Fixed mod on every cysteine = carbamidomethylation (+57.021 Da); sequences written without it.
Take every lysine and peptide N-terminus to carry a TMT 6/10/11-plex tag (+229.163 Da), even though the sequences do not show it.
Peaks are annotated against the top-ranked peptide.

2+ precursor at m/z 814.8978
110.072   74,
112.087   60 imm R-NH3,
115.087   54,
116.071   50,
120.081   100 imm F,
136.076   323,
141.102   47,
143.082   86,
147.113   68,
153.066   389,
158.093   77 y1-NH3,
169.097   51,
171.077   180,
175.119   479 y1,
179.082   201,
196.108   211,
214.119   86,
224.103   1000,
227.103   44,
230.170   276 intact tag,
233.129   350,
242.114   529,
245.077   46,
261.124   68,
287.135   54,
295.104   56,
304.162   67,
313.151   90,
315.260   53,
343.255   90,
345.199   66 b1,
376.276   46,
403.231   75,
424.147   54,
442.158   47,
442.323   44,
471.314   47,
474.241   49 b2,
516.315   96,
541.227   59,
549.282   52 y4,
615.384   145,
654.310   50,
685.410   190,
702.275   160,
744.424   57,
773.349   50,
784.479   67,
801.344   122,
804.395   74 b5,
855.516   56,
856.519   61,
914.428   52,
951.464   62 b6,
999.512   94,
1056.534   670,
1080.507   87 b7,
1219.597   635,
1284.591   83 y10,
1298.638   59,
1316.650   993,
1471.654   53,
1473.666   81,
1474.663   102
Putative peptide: DETTQFELCTR
Estimated confidence: very likely, 90%
Alternative assignments: none close
Molecular formula: C65[13C]4H110N17[15N]O25S
Calculated monoisotopic mass: 1627.7715 Da
Cleavages seen: 6 of 10
Observed mass: 1627.781 Da
Order taken from the database: T3-Q5, L8-T10

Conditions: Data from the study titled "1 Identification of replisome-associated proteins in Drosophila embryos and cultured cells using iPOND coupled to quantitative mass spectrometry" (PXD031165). Organism(s): Drosophila melanogaster. Sample details: extract: iPOND streptavidin pull-down of EdU-labelled nascent chromatin; multiplexed conditions: EdU pulse and thymidine chase replicates. Protein cleavage by trypsin. Fragmentation method: HCD.